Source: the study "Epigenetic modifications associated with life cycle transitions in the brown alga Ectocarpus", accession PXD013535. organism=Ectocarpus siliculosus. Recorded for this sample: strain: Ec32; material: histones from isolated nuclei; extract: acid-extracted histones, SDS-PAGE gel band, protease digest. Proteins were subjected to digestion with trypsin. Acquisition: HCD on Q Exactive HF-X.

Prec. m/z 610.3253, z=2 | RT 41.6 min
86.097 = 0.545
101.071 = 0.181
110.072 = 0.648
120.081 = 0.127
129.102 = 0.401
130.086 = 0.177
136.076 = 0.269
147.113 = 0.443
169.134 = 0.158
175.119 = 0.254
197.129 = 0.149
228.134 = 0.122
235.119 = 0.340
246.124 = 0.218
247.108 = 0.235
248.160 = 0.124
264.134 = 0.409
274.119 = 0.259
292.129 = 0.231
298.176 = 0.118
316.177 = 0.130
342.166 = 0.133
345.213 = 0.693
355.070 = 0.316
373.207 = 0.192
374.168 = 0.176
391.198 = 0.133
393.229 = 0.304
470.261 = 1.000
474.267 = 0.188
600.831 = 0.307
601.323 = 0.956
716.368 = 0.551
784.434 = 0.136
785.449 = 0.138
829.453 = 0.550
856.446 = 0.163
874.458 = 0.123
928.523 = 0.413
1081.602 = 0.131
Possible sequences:
* QYVLNQAVER (firm)
Modified residues: none
Elemental formula: C53H86N16O17
Theoretical neutral mass: 1218.6357 Da
Precursor mass error: +0.3 ppm
Matched intensity: 43%
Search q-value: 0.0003
Source protein: ATP-dependent proteinase, possible LON protease (Esi_0300_0009, D7FWB4)
Residues: 79-88
Observed mass: 1218.636 Da
Assignments: 86.10 -> imm(L/I), 101.07 -> a1, 136.08 -> imm(Y), 175.12 -> y1, 228.13 -> int. LN, 264.13 -> a2, 274.12 -> b2-H2O, 292.13 -> b2, 374.17 -> b3-NH3, 391.20 -> b3, 474.27 -> y4, 601.32 -> prec-H2O²⁺, 716.37 -> y6, 829.45 -> y7, 928.52 -> y8
Further peaks fit a co-eluting peptide: HPVTPWGVPTK [z=2] - 147.11 -> y1, 235.12 -> b2, 248.16 -> y2, 345.21 -> y3, 784.43 -> y7, 874.46 -> b8, 1081.60 -> y10